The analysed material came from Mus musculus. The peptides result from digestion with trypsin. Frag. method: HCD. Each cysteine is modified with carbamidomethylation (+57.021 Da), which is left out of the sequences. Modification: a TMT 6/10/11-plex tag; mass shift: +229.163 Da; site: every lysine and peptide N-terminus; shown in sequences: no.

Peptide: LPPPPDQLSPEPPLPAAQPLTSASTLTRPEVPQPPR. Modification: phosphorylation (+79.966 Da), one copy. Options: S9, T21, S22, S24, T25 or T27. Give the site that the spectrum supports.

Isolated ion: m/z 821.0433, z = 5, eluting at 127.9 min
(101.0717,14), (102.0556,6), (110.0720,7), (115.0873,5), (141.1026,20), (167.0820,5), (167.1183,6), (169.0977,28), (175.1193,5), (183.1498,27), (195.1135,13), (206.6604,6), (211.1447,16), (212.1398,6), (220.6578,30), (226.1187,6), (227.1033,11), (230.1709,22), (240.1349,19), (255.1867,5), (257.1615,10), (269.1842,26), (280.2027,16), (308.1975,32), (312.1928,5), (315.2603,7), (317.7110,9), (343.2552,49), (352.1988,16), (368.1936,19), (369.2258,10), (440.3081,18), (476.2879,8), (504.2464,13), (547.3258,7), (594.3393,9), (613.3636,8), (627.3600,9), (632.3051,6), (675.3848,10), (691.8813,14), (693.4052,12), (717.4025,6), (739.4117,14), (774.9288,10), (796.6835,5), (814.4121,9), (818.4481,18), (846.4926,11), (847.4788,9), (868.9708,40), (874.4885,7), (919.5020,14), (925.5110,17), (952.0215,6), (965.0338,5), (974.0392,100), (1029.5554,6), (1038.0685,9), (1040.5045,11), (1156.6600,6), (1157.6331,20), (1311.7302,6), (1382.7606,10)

A fit to y16++ at 868.9708, y17++ at 925.5110 and y18++ at 974.0392 is obtained with S9 and not with T21. Take y15++ at 818.4481, y16++ at 868.9708 and y18++ at 974.0392: this evidence fits S9 and not S22. The ions y15++ at 818.4481, y16++ at 868.9708 and y18++ at 974.0392 fit S9 and not S24. The modification is placed on S9, which gives LPPPPDQLS(ph)PEPPLPAAQPLTSASTLTRPEVPQPPR.

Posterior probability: 99%
Explained peaks: 101.0717 Q immonium, 102.0556 E immonium, 141.1026 int(PA-CO), 167.1183 int(PP-CO), 169.0977 int(PA), 175.1193 y1+, 183.1498 int(PL-CO), 195.1135 int(PP), 211.1447 int(PL), 226.1187 int(QP), 227.1033 int(PE), 230.1709 cleaved tag, 240.1349 int(PAA), 308.1975 int(PPL), 312.1928 int(PLT), 315.2603 a1+, 343.2552 b1+, 352.1988 y3-NH3+, 368.1936 int(PAAQ), 369.2258 y3+, 440.3081 b2+, 476.2879 int(PPLPA), 504.2464 int(PPPPD), 547.3258 int(PPLPAA), 594.3393 y5+, 632.3051 int(PPPPDQ), 693.4052 y6+, 739.4117 y13++, 774.9288 y14++, 818.4481 y15++, 846.4926 b6+, 868.9708 y16++, 874.4885 y25+++, 919.5020 y8+, 925.5110 y17++, 965.0338 y18-H2O++, 974.0392 y18++, 1029.5554 y19-NH3++, 1038.0685 y19++, 1156.6600 b9-H3PO4+, 1157.6331 y22++, 1382.7606 b11-H3PO4+